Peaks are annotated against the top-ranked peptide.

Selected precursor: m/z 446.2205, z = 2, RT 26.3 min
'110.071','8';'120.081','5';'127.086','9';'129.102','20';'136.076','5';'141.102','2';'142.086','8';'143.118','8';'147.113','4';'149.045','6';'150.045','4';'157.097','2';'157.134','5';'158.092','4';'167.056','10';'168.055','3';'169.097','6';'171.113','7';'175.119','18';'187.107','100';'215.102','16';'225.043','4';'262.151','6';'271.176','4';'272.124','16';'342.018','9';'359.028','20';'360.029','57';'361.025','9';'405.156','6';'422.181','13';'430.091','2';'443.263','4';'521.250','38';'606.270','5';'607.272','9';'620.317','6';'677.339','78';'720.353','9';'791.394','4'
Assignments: 175.119 is y1 +R, 262.151 is y2 +S, 422.181 is y3 +C(cam), 521.250 is y4 +V, 620.317 is y5 +V, 677.339 is y6 +G, 215.102 is b2 +DV, 272.124 is b3 +G, 158.092 is y1-NH3, 405.156 is y3-NH3, 187.107 is a2, 129.102 is int. VG-CO, 157.097 is int. VG
Suggested sequence: DVGVVC(cam)SR
Certainty: 99%
Share of listed intensity explained: 58% | Backbone bonds with an ion: 6 of 7 | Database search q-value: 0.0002 | Species: Homo sapiens | Order taken from the database: D1-V2

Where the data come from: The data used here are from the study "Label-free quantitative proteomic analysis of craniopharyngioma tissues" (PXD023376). The sample was taken from Homo sapiens. The sample: material: tumor tissue; clinical group: papillary craniopharyngioma. The protease used was trypsin. The spectra come from Q Exactive Plus, and fragmentation was by HCD.